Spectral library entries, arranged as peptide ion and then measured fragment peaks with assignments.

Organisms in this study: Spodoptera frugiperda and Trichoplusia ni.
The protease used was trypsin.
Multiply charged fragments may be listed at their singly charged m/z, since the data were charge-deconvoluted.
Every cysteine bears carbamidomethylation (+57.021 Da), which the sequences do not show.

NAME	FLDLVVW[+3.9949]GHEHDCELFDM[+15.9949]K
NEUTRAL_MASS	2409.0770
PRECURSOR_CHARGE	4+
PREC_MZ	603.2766
peak  m/e  Relative (%)  Ion
1  110.07  6  imm(H)
2  120.04  1
3  120.08  100  imm(F)
4  129.10  11  y(1)-18
5  130.09  5  y(1)-17
6  131.08  1
7  136.08  7
8  141.10  2
9  143.12  1
10  146.06  3
11  147.11  8  y(1)
12  155.12  1
13  157.13  2
14  159.08  1
15  163.09  1
16  169.10  1
17  171.15  5  internal VV-28
18  173.13  1
19  174.05  3
20  175.12  6
21  183.06  2
22  183.11  4
23  183.15  3
24  185.07  1
25  185.09  1
26  185.16  8  internal LV-28
27  187.14  2
28  195.09  2  internal GH
29  199.14  2  internal VV
30  199.18  1
31  200.14  10
32  201.12  33  internal LD-28
33  211.14  3
34  212.14  3
35  213.07  2
36  213.16  4  internal LV
37  215.14  1
38  217.13  2
39  228.08  1
40  228.13  4
41  229.12  29  internal LD
42  229.16  1
43  230.15  10  y(2)-64
44  233.16  32  a(2)
45  242.15  1
46  245.13  3
47  249.12  1
48  249.16  2
49  261.16  7  b(2)
50  267.11  2  internal HE
51  276.14  2  y(2)-18
52  283.17  2
53  294.15  16  y(2)
54  310.17  1
55  324.13  1  internal GHE
56  328.19  10  internal DLV
57  342.20  4  internal LDL
58  345.18  3  y(3)-64
59  357.17  2
60  358.21  3
61  376.19  9  b(3)
62  409.18  4  y(3)
63  441.27  1  internal LDLV
64  489.27  1  b(4)
65  492.24  4  y(4)-64
66  502.28  1
67  556.24  4  y(4)
68  645.37  2
69  669.33  2  y(5)
70  706.79  2
71  734.38  1
72  758.45  1
73  812.83  2
74  862.35  2  y(13)^2
75  879.88  3
76  880.43  1
77  894.39  2
78  928.52  2
79  929.91  1
80  979.53  4
81  993.52  2
82  1009.43  2  y(8)-64
83  1146.49  3  y(9)-64
84  1205.64  20
85  1210.49  1  y(9)
86  1240.48  2
87  1275.54  1
88  1351.64  4
89  1450.70  3
90  1469.61  3  y(12)-64
91  1476.59  3  y(11)
92  1533.61  2  y(12)
93  1563.79  1
94  1642.67  3
95  1688.65  2
96  1705.65  3
97  1740.74  5
98  1804.74  2  y(14)-18
99  1808.92  4
100  1822.76  3  y(14)
Probability: 0.90

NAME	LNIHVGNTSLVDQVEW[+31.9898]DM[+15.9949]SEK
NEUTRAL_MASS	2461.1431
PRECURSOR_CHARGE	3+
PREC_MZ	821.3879
peak  m/e  Relative (%)  Ion
1  110.07  46  imm(H)
2  115.09  7
3  120.08  25
4  129.07  9
5  129.10  26  y(1)-18
6  130.09  19  y(1)-17
7  133.06  18
8  136.08  24
9  147.08  9
10  147.11  34  y(1)
11  155.08  7
12  155.12  7
13  156.08  7
14  159.11  9
15  167.08  12
16  173.13  19
17  174.06  7
18  175.12  27
19  183.11  23
20  183.15  14
21  185.09  10
22  185.16  18
23  187.11  13
24  200.14  16  a(2)
25  201.12  21
26  211.14  15
27  213.16  9
28  215.10  14
29  216.10  10
30  226.08  9
31  226.12  12
32  228.13  23  b(2)
33  229.12  12
34  238.16  8
35  244.09  43
36  256.17  11
37  258.15  9  y(2)-18
38  266.15  8
39  292.13  8
40  297.16  7
41  298.14  9
42  341.22  11  b(3)
43  343.16  25  internal VDQ
44  362.17  9
45  363.19  21  y(3)
46  365.19  8
47  379.16  24
48  446.23  19  y(4)-64
49  450.29  9
50  452.26  27
51  464.26  8  internal NIHV
52  478.28  32  b(4)
53  510.22  20  y(4)
54  549.35  9  a(5)
55  561.25  9  y(5)-64
56  577.35  42  b(5)
57  616.34  24
58  625.25  15  y(5)
59  709.40  13
60  712.29  8
61  715.41  21
62  740.34  11
63  748.41  16  b(7)
64  762.29  7
65  779.32  22  y(6)-64
66  824.43  15
67  825.37  16
68  831.45  12  b(8)-18
69  843.31  24  y(6)
70  849.46  15  b(8)
71  875.50  33
72  883.44  9
73  890.35  16
74  900.47  54
75  908.36  50  y(7)-64
76  918.48  100  b(9)-18
77  924.45  34
78  932.52  7
79  936.50  55  b(9)
80  954.35  9  y(7)-18
81  972.36  71  y(7)
82  1003.57  14
83  1007.43  28  y(8)-64
84  1010.47  7
85  1013.55  7
86  1019.56  10
87  1021.58  21  a(10)
88  1023.51  19
89  1031.56  58  b(10)-18
90  1049.58  47  b(10)
91  1071.42  28  y(8)
92  1076.57  14
93  1118.45  8
94  1147.65  48
95  1182.46  8  y(9)-17
96  1250.51  23
97  1263.68  10  b(12)
98  1314.51  10  y(10)
99  1315.54  10
100  1391.74  8  b(13)
Probability: 0.90